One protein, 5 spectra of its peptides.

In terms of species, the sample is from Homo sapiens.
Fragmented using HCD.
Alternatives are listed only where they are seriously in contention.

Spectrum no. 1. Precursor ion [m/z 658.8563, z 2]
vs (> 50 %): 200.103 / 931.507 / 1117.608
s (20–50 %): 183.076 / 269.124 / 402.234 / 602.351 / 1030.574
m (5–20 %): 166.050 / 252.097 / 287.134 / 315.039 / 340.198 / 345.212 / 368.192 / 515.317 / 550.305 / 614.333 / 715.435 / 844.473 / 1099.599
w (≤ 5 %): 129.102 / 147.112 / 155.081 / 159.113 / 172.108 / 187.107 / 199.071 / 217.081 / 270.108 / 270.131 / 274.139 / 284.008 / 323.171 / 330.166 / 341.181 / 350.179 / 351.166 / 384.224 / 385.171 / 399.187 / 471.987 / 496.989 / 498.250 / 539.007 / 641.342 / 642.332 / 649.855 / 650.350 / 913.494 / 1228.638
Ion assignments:
147.112,y1+
345.212,y3+
402.234,y4+
515.317,y5+
602.351,y6+
715.435,y7+
844.473,y8+
931.507,y9+
1030.574,y10+
1117.608,y11+
200.103,b2+
287.134,b3+
129.102,y1-H2O+
384.224,y4-H2O+
913.494,y9-H2O+
1099.599,y11-H2O+
550.305,y11-H2O++
1228.638,y12-NH3+
614.333,y12-H2O++
183.076,b2-NH3+
269.124,b3-H2O+
270.108,b3-NH3+
368.192,b4-H2O+
172.108,a2+
649.855,precursor-H2O++
155.081,internal-GP
159.113,internal-SV-CO
187.107,internal-SV
199.071,internal-SE-H2O
217.081,internal-SE
274.139,internal-SVS
330.166,internal-SEL
Proposed peptides: {"AQSVSELSLGPTK": "almost certain, 99%"}

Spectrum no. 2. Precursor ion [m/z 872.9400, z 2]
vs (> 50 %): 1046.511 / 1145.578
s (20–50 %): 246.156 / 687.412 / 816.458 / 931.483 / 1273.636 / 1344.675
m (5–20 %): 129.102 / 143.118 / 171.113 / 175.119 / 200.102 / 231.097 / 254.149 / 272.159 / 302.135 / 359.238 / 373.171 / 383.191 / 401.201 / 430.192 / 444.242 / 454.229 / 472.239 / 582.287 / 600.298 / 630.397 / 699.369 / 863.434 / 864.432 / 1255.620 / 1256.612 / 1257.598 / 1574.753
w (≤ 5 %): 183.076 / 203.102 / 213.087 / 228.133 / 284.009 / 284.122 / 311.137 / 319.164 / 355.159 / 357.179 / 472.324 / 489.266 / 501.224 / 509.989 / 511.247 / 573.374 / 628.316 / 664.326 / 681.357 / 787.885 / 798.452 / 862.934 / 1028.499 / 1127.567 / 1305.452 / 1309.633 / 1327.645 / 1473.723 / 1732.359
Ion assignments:
175.119,y1+
246.156,y2+
359.238,y3+
472.324,y4+
573.374,y5+
630.397,y6+
687.412,y7+
816.458,y8+
931.483,y9+
1046.511,y10+
1145.578,y11+
1273.636,y12+
1344.675,y13+
1473.723,y14+
1574.753,y15+
787.885,y15++
171.113,b2+
272.159,b3+
401.201,b4+
472.239,b5+
600.298,b6+
699.369,b7+
798.452,y8-H2O+
1028.499,y10-H2O+
1127.567,y11-H2O+
1255.620,y12-H2O+
1256.612,y12-NH3+
628.316,y12-H2O++
1327.645,y13-NH3+
664.326,y13-NH3++
254.149,b3-H2O+
383.191,b4-H2O+
454.229,b5-H2O+
582.287,b6-H2O+
681.357,b7-H2O+
143.118,a2+
444.242,a5+
864.432,precursor-NH3++
200.102,internal-AQ
203.102,internal-TE-CO
213.087,internal-TE-H2O
228.133,internal-QV
231.097,internal-TE
284.122,internal-TEA-H2O
302.135,internal-TEA
430.192,internal-TEAQ
Proposed peptides: {"AVTEAQVDDEGGTLIAR": "almost certain, 99%"}

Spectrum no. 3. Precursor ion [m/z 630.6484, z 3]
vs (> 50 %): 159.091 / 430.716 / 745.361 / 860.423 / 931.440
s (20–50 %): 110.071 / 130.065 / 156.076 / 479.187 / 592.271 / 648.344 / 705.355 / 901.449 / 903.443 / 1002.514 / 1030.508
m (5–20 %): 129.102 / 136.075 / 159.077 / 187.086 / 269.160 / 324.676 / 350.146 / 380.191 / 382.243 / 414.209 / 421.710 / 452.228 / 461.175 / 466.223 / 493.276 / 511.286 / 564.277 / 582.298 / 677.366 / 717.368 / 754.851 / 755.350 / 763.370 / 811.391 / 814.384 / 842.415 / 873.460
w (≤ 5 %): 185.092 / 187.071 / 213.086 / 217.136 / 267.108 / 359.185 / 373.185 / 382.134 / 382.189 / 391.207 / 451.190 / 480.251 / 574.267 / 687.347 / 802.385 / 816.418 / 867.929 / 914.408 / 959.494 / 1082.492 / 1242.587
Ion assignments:
156.076,y1+
269.160,y2+
382.243,y3+
511.286,y4+
648.344,y5+
324.676,y5++
763.370,y6+
382.189,y6++
860.423,y7+
430.716,y7++
959.494,y8+
480.251,y8++
187.071,b2+
414.209,b4+
582.298,b6+
745.361,b7+
373.185,b7++
931.440,b8+
466.223,b8++
1030.508,b9+
1242.587,b11+
754.851,b13++
811.391,b14++
867.929,b15++
493.276,y4-H2O+
842.415,y7-H2O+
421.710,y7-H2O++
914.408,b8-NH3+
802.385,b14-H2O++
159.077,a2+
717.368,a7+
903.443,a8+
1002.514,a9+
185.092,internal-PD-CO
213.086,internal-PD
267.108,internal-HE
350.146,internal-PDH
380.191,internal-HEI
382.134,internal-DHE
479.187,internal-PDHE
592.271,internal-PDHEI
705.355,internal-PDHEIL
110.071,imm(H)
136.075,imm(Y)
159.091,imm(W)
755.350,b13++ isotope
Proposed peptides: {"DAARPAYWVPDHEILH": "almost certain, 99%"}

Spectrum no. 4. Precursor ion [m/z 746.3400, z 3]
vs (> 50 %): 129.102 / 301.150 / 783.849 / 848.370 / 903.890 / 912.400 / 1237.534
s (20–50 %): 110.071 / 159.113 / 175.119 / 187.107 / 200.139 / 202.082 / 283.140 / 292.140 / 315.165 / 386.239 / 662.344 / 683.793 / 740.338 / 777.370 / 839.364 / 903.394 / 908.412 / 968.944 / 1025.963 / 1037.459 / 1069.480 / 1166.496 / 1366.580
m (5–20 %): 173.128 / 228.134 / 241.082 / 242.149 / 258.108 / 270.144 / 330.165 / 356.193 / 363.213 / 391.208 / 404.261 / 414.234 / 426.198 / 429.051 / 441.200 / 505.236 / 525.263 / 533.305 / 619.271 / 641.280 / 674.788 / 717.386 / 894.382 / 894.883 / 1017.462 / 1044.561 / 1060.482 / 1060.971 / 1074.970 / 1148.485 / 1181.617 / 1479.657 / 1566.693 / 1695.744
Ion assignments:
175.119,y1+
404.261,y3+
533.305,y4+
662.344,y5+
777.370,y6+
908.412,y7+
1037.459,y8+
1166.496,y9+
1237.534,y10+
619.271,y10++
1366.580,y11+
683.793,y11++
1479.657,y12+
740.338,y12++
1566.693,y13+
783.849,y13++
1695.744,y14+
848.370,y14++
912.400,y15++
968.944,y16++
1025.963,y17++
1069.480,y18++
187.107,b2+
301.150,b3+
414.234,b4+
1148.485,y9-H2O+
674.788,y11-H2O++
839.364,y14-H2O++
903.394,y15-H2O++
903.890,y15-NH3++
1060.482,y18-H2O++
1060.971,y18-NH3++
283.140,b3-H2O+
525.263,b5-NH3+
159.113,a2+
386.239,a4+
200.139,internal-NL-CO
202.082,internal-SN
228.134,internal-NL
242.149,internal-LQ
258.108,internal-QE
315.165,internal-SNL
330.165,internal-ESL
356.193,internal-NLQ
Proposed peptides: {"VSNLQESLEAEEMDEETKR": "highly likely, 90%"}

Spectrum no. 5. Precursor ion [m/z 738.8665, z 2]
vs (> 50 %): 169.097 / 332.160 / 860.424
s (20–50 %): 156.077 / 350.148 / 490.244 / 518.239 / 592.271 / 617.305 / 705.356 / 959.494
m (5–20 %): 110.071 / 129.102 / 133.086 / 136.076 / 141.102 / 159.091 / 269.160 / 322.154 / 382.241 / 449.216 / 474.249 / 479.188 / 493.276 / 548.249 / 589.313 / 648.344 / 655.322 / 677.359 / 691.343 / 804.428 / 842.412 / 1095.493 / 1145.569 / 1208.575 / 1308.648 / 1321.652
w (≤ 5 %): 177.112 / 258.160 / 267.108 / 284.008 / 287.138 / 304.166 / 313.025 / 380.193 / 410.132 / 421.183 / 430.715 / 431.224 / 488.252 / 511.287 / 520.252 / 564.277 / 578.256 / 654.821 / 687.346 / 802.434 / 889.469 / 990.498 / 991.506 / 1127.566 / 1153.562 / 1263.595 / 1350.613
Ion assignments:
156.077,y1+
269.160,y2+
382.241,y3+
511.287,y4+
648.344,y5+
860.424,y7+
430.715,y7++
959.494,y8+
1145.569,y9+
1308.648,y10+
654.821,y10++
169.097,b2+
332.160,b3+
518.239,b4+
617.305,b5+
1095.493,b9+
548.249,b9++
1208.575,b10+
1321.652,b11+
493.276,y4-H2O+
842.412,y7-H2O+
1127.566,y9-H2O+
564.277,y9-H2O++
141.102,a2+
304.166,a3+
490.244,a4+
589.313,a5+
267.108,internal-HE
322.154,internal-YW-CO
350.148,internal-YW
380.193,internal-HEI
421.183,internal-AYW
449.216,internal-YWV
479.188,internal-PDHE
520.252,internal-AYWV
592.271,internal-PDHEI
705.356,internal-PDHEIL
110.071,imm(H)
136.076,imm(Y)
159.091,imm(W)
655.322,y10++ isotope
Proposed peptides: {"PAYWVPDHEILH": "almost certain, 99%"}

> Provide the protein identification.
Zinc finger FYVE domain-containing protein 1 (ZFYVE1, Q9HBF4).

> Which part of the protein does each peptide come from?
VSNLQESLEAEEMDEETKR (123-141), AQSVSELSLGPTK (568-580), AVTEAQVDDEGGTLIAR (663-679), DAARPAYWVPDHEILH (705-720), PAYWVPDHEILH (709-720).

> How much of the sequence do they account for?
Sequence coverage: 65/777 residues, 8%.